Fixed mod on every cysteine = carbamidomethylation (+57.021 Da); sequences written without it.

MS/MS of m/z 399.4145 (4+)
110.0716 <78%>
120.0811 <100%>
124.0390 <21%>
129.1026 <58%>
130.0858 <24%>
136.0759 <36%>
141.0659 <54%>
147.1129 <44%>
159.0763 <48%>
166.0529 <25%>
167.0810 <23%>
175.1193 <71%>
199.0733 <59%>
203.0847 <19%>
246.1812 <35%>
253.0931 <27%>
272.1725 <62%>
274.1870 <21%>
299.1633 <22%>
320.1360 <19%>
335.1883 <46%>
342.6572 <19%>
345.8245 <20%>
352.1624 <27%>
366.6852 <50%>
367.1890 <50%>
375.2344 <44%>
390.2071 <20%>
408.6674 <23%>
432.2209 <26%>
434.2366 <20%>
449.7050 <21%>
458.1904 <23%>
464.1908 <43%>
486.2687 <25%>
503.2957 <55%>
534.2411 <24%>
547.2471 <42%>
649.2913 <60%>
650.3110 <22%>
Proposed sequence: GEEEDHVDHDQER (99%)
Modified residues: none
Formula: C62H91N21O29
Calculated mass: 1593.6292 Da
Error: -0.2 ppm
Cleavages seen: 6 of 12
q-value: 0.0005
Protein's organism: Mus musculus
Observed mass: 1593.629 Da
Identified fragments: imm H 110.0716; a2 159.0763; y1 175.1193; y5++ 342.6572; y8+++ 345.8245; internal DHV 352.1624; y3 432.2209; y7++ 449.7050; y4 547.2471

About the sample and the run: The origin of the sample is Mus musculus. Conditions of this sample: genotype: wild type. The digesting enzyme was trypsin. MS/MS on Q Exactive Plus, fragmentation by HCD.